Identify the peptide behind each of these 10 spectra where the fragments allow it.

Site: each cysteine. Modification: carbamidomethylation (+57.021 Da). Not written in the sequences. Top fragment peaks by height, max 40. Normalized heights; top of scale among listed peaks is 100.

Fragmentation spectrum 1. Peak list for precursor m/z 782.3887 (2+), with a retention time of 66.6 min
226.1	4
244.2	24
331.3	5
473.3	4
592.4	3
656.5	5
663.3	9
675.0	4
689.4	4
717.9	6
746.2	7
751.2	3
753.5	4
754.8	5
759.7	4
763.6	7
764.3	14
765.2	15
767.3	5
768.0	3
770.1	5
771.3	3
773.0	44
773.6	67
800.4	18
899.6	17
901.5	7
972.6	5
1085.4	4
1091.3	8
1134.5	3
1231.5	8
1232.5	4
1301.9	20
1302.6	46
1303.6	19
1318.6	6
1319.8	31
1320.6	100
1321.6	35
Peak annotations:
y5: 592.4
y6: 663.3
y12++: 689.4
y13++: 717.9
b7-H2O: 746.2
b7: 764.3
parent-H2O++: 773.6
y7: 800.4
y8: 899.6
b8: 901.5
b9: 972.6
Suggested sequence: EGYESVVHALNDPK[+6.0201], firm
Modified residues: a heavy SILAC label on K14; Protein match: Phosphatidylinositol-3-phosphatase SAC1 (SAC1, P32368); Measured neutral mass: 1562.763 Da

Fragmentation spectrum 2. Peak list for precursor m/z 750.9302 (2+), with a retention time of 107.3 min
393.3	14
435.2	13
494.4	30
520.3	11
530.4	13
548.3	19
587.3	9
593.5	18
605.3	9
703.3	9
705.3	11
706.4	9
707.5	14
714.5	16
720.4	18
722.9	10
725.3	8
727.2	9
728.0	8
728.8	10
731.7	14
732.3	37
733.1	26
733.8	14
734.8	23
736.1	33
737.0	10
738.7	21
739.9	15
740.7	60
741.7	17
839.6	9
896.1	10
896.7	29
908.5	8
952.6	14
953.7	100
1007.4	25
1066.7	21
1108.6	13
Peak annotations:
y3: 393.3
b4: 435.2
y4: 494.4
a5: 520.3
b5-H2O: 530.4
b5: 548.3
b6-H2O: 587.3
y5: 593.5
b6: 605.3
y6: 740.7
y6 isotope: 741.7
y7: 839.6
y8: 896.7
b9: 908.5
y9: 953.7
b10: 1007.4
y10: 1066.7
b11: 1108.6
Suggested sequence: ASEFIGGVFVTLVR[+6.0201], firm
Modified residues: a heavy SILAC label on R14; Protein match: MYG1 protein YER156C (YER156C, P40093); Measured neutral mass: 1499.846 Da

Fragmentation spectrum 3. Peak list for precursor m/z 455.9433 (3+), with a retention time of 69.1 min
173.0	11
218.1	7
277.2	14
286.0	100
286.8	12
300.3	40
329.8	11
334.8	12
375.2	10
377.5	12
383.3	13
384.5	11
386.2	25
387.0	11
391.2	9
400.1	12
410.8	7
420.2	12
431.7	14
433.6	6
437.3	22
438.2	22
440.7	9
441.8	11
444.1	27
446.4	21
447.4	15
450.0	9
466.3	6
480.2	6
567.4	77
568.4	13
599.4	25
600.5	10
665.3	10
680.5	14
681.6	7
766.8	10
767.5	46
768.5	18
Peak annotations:
b5++: 300.3
b6-H2O++: 334.8
y8++: 433.6
b8-H2O++: 441.8
parent-H2O+++: 450.0
y4: 466.3
y5: 567.4
y5 isotope: 568.4
b5: 599.4
b5 isotope: 600.5
y6: 680.5
y6 isotope: 681.6
y7: 767.5
y7 isotope: 768.5
Suggested sequence: HK[+6.0201]DLVSITELAK[+6.0201], firm
Modified residues: a heavy SILAC label on K2 and a heavy SILAC label on K12; Protein match: Kynurenine 3-monooxygenase (BNA4, P38169); Measured neutral mass: 1364.808 Da

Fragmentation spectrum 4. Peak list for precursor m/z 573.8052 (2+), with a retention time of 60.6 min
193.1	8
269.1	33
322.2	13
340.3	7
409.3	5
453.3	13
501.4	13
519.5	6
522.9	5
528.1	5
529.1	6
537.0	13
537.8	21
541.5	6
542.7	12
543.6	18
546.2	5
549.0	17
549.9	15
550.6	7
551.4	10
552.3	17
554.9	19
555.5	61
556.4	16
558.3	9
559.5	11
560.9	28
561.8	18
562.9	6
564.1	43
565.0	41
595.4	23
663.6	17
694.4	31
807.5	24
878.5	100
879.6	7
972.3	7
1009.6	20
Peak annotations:
b2: 269.1
b3-H2O: 322.2
b3: 340.3
y3: 409.3
b4: 453.3
b5: 552.3
y5: 595.4
y6: 694.4
y7: 807.5
y8: 878.5
y8 isotope: 879.6
y9: 1009.6
Suggested sequence: HMAIVGELDR[+6.0201], firm
Modified residues: a heavy SILAC label on R10; Protein match: Vacuolar protein sorting-associated protein 45 (VPS45, P38932); Measured neutral mass: 1145.596 Da

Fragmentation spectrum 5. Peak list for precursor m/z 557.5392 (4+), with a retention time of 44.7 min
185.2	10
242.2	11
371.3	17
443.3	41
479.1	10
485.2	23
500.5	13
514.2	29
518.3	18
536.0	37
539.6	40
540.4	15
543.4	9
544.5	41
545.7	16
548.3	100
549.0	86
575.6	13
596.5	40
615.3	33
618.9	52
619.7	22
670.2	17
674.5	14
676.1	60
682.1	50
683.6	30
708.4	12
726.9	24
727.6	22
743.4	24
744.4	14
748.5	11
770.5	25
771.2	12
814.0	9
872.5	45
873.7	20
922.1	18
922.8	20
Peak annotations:
b2: 185.2
y13+++: 485.2
y14+++: 514.2
y9++: 518.3
b11++: 539.6
y5-H2O or y15+++: 543.4
y10++: 575.6
b12++: 596.5
y17+++: 615.3
y11++: 618.9
y12-H2O++: 674.5
y19+++: 682.1
y12++: 683.6
y13++: 726.9
y14++: 770.5
y15++: 814.0
y17++: 922.1
Suggested sequence: SPSIDTSSSESNSLHHVVPIK[+6.0201], firm
Modified residues: a heavy SILAC label on K21; Measured neutral mass: 2226.128 Da

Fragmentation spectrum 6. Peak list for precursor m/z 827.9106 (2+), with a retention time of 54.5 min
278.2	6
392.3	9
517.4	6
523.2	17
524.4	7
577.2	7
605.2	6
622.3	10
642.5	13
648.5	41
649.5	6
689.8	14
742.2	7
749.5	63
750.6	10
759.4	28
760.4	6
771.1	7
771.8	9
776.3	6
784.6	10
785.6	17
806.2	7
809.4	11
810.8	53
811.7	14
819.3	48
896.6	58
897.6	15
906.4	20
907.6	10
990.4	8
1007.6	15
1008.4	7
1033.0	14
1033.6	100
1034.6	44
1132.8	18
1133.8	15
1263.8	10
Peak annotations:
b2: 278.2
b3: 392.3
y8++: 517.4
b4: 523.2
b4 isotope: 524.4
b5-NH3: 605.2
b5: 622.3
y5: 648.5
y5 isotope: 649.5
y6: 749.5
y6 isotope: 750.6
b6: 759.4
b6 isotope: 760.4
y12++: 771.1
parent-H2O++: 819.3
y7: 896.6
y7 isotope: 897.6
b7: 906.4
b7 isotope: 907.6
b8: 1007.6
b8 isotope: 1008.4
y8: 1033.6
y8 isotope: 1034.6
y9: 1132.8
y9 isotope: 1133.8
y10: 1263.8
Suggested sequence: NYNMVHFTPLQER[+6.0201], firm
Modified residues: a heavy SILAC label on R13; Protein match: Glycogen debranching enzyme (GDB1, Q06625); Measured neutral mass: 1653.807 Da

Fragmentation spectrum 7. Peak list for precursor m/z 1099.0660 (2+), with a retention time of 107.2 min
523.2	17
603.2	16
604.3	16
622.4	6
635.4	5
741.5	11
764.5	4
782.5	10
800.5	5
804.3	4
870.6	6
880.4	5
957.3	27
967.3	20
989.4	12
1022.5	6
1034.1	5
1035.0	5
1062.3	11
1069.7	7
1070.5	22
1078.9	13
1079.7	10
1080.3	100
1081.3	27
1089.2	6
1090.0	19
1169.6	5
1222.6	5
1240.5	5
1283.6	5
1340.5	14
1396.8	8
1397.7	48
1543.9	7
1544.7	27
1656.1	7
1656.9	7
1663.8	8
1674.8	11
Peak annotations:
b4-NH3: 523.2
b5-H2O: 635.4
y6: 741.5
b6-H2O: 782.5
b6: 800.5
y7: 870.6
y8: 957.3
y17++: 967.3
y9: 1070.5
parent-H2O++: 1090.0
y10: 1169.6
b11-H2O: 1222.6
b11: 1240.5
y11: 1283.6
y12: 1340.5
y13: 1397.7
y14: 1544.7
Suggested sequence: EK[+6.0201]FELFGGNVISELVSCEK[+6.0201], firm
Modified residues: a heavy SILAC label on K2 and a heavy SILAC label on K19; Protein match: Hsp90 co-chaperone AHA1 (AHA1, Q12449); Measured neutral mass: 2196.117 Da

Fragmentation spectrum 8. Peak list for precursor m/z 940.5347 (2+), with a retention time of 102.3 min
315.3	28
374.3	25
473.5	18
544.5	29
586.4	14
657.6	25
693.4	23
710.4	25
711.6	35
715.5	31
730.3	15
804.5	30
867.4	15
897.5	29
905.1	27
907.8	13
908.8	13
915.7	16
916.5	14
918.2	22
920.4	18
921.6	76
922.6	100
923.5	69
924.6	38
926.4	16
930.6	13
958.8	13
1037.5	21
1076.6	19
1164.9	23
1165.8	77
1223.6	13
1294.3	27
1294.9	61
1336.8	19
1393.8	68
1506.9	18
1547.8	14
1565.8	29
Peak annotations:
b3: 374.3
b5: 586.4
b6: 715.5
y9: 1037.5
y11: 1165.8
y12: 1294.9
y13: 1393.8
y14: 1506.9
Suggested sequence: IPYIVEGANLFITQPAK[+6.0201], fair
Measured neutral mass: 1879.055 Da

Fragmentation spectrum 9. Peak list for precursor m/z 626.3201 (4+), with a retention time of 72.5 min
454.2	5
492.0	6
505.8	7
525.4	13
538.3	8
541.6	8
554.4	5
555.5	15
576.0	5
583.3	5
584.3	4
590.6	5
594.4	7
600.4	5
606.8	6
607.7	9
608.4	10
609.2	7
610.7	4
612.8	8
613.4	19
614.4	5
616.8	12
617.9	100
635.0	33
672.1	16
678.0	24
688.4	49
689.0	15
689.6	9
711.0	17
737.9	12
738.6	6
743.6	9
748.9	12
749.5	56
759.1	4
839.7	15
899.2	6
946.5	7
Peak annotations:
y8++: 525.4
y12+++: 538.3
b10-H2O++: 555.5
y9++: 606.8
y10++: 688.4
y11++: 737.9
b14-H2O++: 839.7
Suggested sequence: EK[+6.0201]DVEGLNHVYYQNLYHNVR[+6.0201], fair
Measured neutral mass: 2501.251 Da

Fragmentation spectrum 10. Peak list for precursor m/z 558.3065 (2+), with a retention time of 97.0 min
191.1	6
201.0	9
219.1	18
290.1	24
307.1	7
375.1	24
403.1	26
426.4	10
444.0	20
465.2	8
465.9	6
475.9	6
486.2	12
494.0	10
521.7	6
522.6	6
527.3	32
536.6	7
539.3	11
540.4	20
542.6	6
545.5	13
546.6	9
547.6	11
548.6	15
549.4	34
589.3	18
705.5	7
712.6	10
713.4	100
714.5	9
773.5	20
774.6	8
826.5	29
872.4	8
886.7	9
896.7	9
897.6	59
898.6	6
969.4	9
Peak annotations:
a2: 191.1
b2: 219.1
b3: 290.1
y3: 426.4
y8-H2O++: 475.9
y4: 527.3
parent-H2O++: 549.4
b5: 589.3
y5: 713.4
y5 isotope: 714.5
y6: 826.5
y7: 897.6
y7 isotope: 898.6
Suggested sequence: FAAIWTLCK[+6.0201], firm
Modified residues: a heavy SILAC label on K9; Protein match: DNA-directed RNA polymerase II subunit RPB1 (RPO21, P04050); Measured neutral mass: 1114.598 Da

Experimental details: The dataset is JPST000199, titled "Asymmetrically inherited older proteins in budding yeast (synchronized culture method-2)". The sample is from Saccharomyces cerevisiae. Digest: trypsin. Run on LTQ Orbitrap. Expect fragment mass errors of up to 0.5 m/z.